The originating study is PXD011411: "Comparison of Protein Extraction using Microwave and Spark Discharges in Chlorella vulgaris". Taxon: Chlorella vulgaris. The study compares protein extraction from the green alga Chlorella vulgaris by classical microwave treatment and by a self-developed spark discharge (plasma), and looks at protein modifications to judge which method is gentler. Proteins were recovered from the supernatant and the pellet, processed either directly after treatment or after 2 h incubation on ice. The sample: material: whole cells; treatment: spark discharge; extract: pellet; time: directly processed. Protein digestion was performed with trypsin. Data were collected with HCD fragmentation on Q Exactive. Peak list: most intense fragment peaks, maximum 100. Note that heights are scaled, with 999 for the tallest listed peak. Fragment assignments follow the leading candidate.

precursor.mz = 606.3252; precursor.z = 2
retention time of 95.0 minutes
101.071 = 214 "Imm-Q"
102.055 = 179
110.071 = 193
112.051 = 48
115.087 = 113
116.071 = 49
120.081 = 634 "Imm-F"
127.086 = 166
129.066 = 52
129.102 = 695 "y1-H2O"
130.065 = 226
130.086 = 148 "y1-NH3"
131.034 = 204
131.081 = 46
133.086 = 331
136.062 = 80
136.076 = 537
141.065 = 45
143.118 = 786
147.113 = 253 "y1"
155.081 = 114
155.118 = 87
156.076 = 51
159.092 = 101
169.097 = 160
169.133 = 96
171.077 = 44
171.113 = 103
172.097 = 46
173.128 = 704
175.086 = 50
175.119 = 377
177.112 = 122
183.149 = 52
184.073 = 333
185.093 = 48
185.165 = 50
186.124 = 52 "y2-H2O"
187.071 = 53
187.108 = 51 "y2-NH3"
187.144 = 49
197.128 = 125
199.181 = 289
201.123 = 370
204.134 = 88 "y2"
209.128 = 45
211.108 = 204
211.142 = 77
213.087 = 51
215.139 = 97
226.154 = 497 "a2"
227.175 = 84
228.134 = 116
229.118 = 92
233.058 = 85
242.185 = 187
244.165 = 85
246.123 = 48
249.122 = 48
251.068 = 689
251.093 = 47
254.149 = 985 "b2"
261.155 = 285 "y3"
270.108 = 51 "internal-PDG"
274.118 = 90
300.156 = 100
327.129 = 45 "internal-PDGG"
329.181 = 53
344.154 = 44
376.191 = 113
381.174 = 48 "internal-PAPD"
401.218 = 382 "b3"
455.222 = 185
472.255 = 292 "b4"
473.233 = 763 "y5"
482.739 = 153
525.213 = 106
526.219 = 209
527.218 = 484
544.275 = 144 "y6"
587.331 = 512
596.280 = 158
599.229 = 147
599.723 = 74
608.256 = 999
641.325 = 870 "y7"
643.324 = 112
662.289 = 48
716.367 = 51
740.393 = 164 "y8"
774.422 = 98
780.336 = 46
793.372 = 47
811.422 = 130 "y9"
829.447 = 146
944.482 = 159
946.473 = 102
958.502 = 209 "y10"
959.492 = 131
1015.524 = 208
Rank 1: [+26.0157]-VQFAVPAPDGGK
Conf.: 0.90
Mods: an acetaldehyde adduct on the N-terminus
Calculated mass: 1210.6346 Da
Error: +1.0 ppm
Matched intensity: 35%
Taxon: Chlorella vulgaris